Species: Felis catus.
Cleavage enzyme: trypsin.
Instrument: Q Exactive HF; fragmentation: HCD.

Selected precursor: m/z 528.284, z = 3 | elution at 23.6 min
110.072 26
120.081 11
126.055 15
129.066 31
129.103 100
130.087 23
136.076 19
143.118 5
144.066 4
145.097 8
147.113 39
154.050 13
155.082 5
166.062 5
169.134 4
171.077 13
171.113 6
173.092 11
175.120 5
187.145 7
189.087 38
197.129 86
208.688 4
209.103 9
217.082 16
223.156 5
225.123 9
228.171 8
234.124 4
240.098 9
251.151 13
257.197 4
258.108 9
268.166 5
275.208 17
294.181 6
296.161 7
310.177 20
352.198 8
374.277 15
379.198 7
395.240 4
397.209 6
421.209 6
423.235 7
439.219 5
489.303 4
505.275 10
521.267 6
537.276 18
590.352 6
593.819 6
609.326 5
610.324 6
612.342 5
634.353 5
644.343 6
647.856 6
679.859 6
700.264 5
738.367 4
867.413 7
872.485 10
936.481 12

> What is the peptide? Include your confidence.
(pyro)-QIATLHAQM(ox)TDVKK
Reliability: almost certain

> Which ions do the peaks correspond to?
y1 (147.113), y2 (275.208), y3 (374.277), y4 (489.303), y5 (590.352), y8 (936.481), y9++ (537.276), y10++ (593.819), y11++ (644.343), y12++ (679.859), b2 (225.123), b3 (296.161), b4 (397.209), y1-H2O (129.103), y1-NH3 (130.087), y2-H2O (257.197), y8-CH4SO (872.485), y9-CH4SO++ (505.275), y11-CH4SO++ (612.342), y12-CH4SO++ (647.856), b4-H2O (379.198), a2 (197.129), a3 (268.166), int. TLH (352.198), int. ATLH (423.235), imm. H (110.072)
Further peaks fit a co-eluting peptide: SEEQLKEEGIEYK, 3+, precursor 527.93. Ions: b2 (217.082), y2 (310.177), y3 (439.219), y5 (609.326), y6 (738.367), y7 (867.413)